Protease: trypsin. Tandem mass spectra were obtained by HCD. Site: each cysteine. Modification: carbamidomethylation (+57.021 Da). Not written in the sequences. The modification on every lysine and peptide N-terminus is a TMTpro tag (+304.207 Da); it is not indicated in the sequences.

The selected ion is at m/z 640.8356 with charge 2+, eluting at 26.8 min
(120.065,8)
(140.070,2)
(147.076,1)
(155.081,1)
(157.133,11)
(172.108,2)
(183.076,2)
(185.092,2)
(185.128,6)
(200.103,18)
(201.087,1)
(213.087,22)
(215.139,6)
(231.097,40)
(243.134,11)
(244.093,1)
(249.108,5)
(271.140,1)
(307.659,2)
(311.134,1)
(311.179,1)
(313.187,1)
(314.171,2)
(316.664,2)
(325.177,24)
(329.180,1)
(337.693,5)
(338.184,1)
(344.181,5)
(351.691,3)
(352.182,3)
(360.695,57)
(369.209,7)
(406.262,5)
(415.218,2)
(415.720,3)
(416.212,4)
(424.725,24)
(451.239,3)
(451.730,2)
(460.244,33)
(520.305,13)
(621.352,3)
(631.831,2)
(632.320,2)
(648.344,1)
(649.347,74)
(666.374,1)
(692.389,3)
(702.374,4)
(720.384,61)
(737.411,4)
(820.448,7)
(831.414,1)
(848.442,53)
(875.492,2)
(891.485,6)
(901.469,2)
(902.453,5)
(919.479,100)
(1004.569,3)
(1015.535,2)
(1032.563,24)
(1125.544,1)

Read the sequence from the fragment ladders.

The precursor at m/z 640.8356, charge 2+, has a neutral mass of 1279.657 Da.

The y-ion series, read from the C-terminus, with a start of 19.018 (water plus a proton):
y1 120.065: +101.047 = T
y2 249.108: +129.043 = E
y? 632.320: +383.212 = unidentified residues
From the end of the y ladder to the whole peptide (MH+): 648.34 = unidentified residues

b series, reading in from the N-terminus, initial value a proton (1.007):
b1 406.262: +405.255 = T with the terminal +304.21
b2 520.305: +114.043 = N
b3 649.347: +129.042 = E
b4 720.384: +71.037 = A
b5 848.442: +128.058 = Q
b6 919.479: +71.037 = A
b7 1032.563: +113.084 = L/I
What remains between the final b ion and the whole peptide (MH+, less water)? 230.09 = a gap consistent with E + T, or M + V

TNEAQAIET is the matched peptide, and its calculated mass is 1279.658 Da. The masses do not tell L from I, so that choice is not read from the ladders.

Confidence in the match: confident
Peak labels: 120.065 [y1], 157.133 [internal AI-CO], 172.108 [internal AQ-CO], 183.076 [internal EA-H2O], 185.128 [internal AI], 200.103 [internal AQ], 201.087 [internal EA], 215.139 [internal IE-CO], 231.097 [y2-H2O], 243.134 [internal IE], 244.093 [internal NE], 249.108 [y2], 271.140 [internal AQA], 313.187 [internal QAI], 314.171 [internal AIE], 344.181 [y3-H2O], 406.262 [b1], 415.218 [y4-H2O], 520.305 [b2], 621.352 [a3], 631.831 [parent-H2O 2+], 632.320 [y6], 649.347 [b3], 692.389 [a4], 702.374 [b4-H2O], 720.384 [b4], 820.448 [a5], 831.414 [b5-NH3], 848.442 [b5], 891.485 [a6], 901.469 [b6-H2O], 902.453 [b6-NH3], 919.479 [b6], 1004.569 [a7], 1015.535 [b7-NH3], 1032.563 [b7]